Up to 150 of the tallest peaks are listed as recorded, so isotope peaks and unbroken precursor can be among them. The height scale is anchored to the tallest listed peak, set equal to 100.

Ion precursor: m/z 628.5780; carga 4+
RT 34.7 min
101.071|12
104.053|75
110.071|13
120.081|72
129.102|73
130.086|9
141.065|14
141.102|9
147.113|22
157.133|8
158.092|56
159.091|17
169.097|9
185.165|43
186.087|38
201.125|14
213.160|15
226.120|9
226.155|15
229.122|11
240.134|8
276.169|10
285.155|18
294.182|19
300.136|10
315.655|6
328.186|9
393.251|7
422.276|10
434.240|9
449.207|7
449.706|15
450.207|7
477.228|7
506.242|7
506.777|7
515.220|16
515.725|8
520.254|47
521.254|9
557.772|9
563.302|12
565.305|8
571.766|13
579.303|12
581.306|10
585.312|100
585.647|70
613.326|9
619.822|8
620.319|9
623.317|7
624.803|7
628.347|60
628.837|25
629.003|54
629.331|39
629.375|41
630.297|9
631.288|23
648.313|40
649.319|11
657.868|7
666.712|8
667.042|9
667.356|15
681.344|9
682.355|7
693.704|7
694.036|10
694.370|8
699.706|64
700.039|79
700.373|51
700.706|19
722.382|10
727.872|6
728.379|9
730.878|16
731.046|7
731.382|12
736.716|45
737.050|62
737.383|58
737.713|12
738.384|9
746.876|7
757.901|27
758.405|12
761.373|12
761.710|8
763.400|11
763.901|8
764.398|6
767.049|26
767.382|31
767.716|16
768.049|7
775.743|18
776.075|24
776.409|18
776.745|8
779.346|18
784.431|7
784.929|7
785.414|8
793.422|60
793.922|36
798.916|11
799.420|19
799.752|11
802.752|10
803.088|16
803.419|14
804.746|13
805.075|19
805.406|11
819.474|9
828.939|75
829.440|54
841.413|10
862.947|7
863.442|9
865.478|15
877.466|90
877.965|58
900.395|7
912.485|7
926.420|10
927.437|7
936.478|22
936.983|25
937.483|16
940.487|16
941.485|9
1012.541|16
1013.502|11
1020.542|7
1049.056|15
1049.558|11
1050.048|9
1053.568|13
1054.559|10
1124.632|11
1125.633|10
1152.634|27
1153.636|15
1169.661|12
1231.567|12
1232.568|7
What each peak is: 147.113 [y1 +K] | 520.254 [y5] | 648.313 [y6 +Q] | 779.346 [y7 +M] | 926.420 [y8 +F] | 1231.567 [y11 +GTF] | 767.049 [y20^3] | 804.746 [y21^3 +L] | 213.160 [b2 +VL] | 328.186 [b3 +D] | 1053.568 [b9] | 1152.634 [b10 +V] | 129.102 [y1-18] | 130.086 [y1-17] | 631.288 [y6-17] | 784.431 [b14-18^2] | 185.165 [a2] | 434.240 [int(KGTF)] | 101.071 [imm(Q)] | 104.053 [imm(M)] | 120.081 [imm(F)] | 521.254 [y5+i] | 649.319 [y6+i] | 767.382 [y20^3+i] | 767.716 [y20^3+2i] | 768.049 [y20^3+3i] | 784.929 [b14-18^2+i] | 805.075 [y21^3+i] | 805.406 [y21^3+2i] | 1153.636 [b10+i] | 1232.568 [y11+i]
Interpretation: VLDILRDNNVKGTFFMQGCNVK
P(correct): 0.99
Formula: C110H179N31O32S2
Calculated monoisotopic mass: 2510.2774 Da
Precursor error: +2.2 ppm
Cleavages seen: 11 of 21
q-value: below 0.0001
Source protein: Polysaccharide deacetylase (Amuc_1500, B2UL49)
Organism: Akkermansia muciniphila
Order taken from the database: I4-N9, G12-F14, G18-V21

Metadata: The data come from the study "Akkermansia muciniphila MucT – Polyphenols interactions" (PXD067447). Sample from Akkermansia muciniphila ATCC BAA-835. Cell pellets lysed by sonication in Tris buffer, proteins reduced, alkylated and trypsin digested; peptides analysed by nanoLC-MS/MS on an nLC1000 with an Orbitrap Exploris 480. Recorded for this sample: strain: MucT (ATCC BAA-835); material: cells; medium: basal medium; treatment: vehicle control; time: 12 h. The peptides result from digestion with trypsin. MS2 spectra: HCD, acquired on Orbitrap Exploris 480.